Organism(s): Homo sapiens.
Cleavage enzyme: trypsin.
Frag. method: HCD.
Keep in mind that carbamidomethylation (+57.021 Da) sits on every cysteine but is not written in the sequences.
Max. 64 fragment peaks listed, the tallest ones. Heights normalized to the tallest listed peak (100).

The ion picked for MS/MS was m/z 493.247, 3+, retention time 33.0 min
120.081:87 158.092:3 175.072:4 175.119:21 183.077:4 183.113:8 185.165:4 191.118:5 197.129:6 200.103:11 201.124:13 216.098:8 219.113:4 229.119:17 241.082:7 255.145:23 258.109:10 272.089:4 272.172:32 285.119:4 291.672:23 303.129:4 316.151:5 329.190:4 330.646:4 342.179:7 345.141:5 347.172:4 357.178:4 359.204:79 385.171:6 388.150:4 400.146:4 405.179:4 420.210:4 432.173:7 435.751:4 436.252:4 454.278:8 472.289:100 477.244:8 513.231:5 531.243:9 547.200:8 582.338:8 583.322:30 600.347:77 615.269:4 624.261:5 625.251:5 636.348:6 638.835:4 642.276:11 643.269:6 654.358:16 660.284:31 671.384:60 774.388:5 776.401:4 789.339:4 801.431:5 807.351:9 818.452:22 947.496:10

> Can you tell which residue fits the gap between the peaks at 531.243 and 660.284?
The spacing comes out at 129.041. That corresponds to glutamate (E), residue mass 129.043.

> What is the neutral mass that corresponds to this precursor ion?
With 1.00728 as the proton mass, (m/z − 1.00728) × 3 = 1476.719 Da.

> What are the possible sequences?
* LN(deam)SSQEFAQLSPR [very high, 99%]

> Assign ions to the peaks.
472.289,y(4)
120.081,Imm-F
359.204,y(3)
600.347,y(5)
671.384,y(6)
272.172,y(2)
660.284,b(6)
583.322,y(5)-NH3
255.145,y(2)-NH3
291.672,y(5)-H2O++
818.452,y(7)
175.119,y(1)
229.119,b(2)
654.358,y(6)-NH3
201.124,a(2)
200.103,internal AQ
642.276,b(6)-H2O
947.496,y(8)
258.109,internal QE
531.243,b(5)
807.351,b(7)
216.098,internal SQ
454.278,y(4)-H2O
582.338,y(5)-H2O
432.173,internal SSQE
342.179,y(3)-NH3
385.171,b(4)-H2O
345.141,internal SQE
316.151,b(3)
513.231,b(5)-H2O
801.431,y(7)-NH3
191.118,internal FA-CO
789.339,b(7)-H2O
219.113,internal FA
175.072,internal SS
347.172,internal FAQ
303.129,internal SSQ
405.179,internal QEF
285.119,internal SSQ-H2O
158.092,y(1)-NH3